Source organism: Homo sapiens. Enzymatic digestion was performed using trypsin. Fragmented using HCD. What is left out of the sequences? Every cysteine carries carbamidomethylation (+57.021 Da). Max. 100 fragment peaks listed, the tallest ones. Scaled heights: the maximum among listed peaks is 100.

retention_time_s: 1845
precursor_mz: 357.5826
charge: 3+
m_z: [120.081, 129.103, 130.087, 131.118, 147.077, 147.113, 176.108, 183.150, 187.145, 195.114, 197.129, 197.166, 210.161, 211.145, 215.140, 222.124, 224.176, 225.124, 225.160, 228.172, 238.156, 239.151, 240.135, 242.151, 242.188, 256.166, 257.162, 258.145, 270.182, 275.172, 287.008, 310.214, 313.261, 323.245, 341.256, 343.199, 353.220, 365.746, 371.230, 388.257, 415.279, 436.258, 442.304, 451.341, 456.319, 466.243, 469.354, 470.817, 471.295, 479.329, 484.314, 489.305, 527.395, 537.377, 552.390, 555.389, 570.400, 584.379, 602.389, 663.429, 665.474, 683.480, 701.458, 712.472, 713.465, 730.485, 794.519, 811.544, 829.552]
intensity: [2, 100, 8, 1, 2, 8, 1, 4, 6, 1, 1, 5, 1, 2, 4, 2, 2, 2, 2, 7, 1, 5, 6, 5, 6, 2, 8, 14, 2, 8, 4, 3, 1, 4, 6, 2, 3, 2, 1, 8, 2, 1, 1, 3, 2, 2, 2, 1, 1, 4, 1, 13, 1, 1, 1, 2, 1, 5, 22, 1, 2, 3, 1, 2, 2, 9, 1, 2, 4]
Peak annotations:
mz,ion
147.113,y1
275.172,y2
388.257,y3
489.305,y4
602.389,y5
730.485,y6
365.746,y6²⁺
829.552,y7
415.279,y7²⁺
479.329,y8²⁺
242.188,b2
341.256,b3
469.354,b4
683.480,b6
129.103,y1-H2O
130.087,y1-NH3
257.162,y2-H2O
258.145,y2-NH3
371.230,y3-NH3
471.295,y4-H2O
584.379,y5-H2O
712.472,y6-H2O
713.465,y6-NH3
811.544,y7-H2O
470.817,y8-NH3²⁺
224.176,b2-H2O
225.160,b2-NH3
323.245,b3-H2O
451.341,b4-H2O
665.474,b6-H2O
313.261,a3
187.145,int LT-CO
197.129,int LT-H2O
215.140,int LT
228.172,int KV
242.151,int IQ
343.199,int TIQ
442.304,int VKLT
456.319,int KLTI
Match: LKVKLTIQK
ID confidence: 0.99
Runners-up: none in contention
Modifications: none
Theoretical neutral mass: 1069.7223 Da
Source protein: 60S ribosomal export protein NMD3 (NMD3, Q96D46)
Location: 110-118
Observed mass: 1069.726 Da